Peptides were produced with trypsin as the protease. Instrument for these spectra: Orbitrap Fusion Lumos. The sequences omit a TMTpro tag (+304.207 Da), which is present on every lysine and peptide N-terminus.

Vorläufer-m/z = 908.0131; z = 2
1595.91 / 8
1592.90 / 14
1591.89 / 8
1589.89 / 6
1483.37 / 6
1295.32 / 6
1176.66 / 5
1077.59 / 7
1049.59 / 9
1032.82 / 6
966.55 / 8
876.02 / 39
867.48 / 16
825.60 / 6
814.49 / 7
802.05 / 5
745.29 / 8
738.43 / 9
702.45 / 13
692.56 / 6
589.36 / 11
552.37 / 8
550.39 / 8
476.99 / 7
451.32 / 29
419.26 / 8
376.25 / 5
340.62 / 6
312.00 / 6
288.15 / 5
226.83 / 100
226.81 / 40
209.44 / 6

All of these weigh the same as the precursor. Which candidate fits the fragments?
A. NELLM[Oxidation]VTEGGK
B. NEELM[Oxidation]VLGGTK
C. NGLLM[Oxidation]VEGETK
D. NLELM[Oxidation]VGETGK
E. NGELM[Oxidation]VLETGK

(C)
Matched b and y ions stand at 2 for A, 3 for B, 9 for C, 4 for D and 4 for E.

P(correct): 99%
Labelled peaks: b1 = 419.26; y1 = 451.32; y2 = 552.37; b3 = 589.36; b4 = 702.45; y4 = 738.43; y5 = 867.48; prec-CH4SO 2+ = 876.02; y6 = 966.55; y7-CH4SO = 1049.59; b7 = 1077.59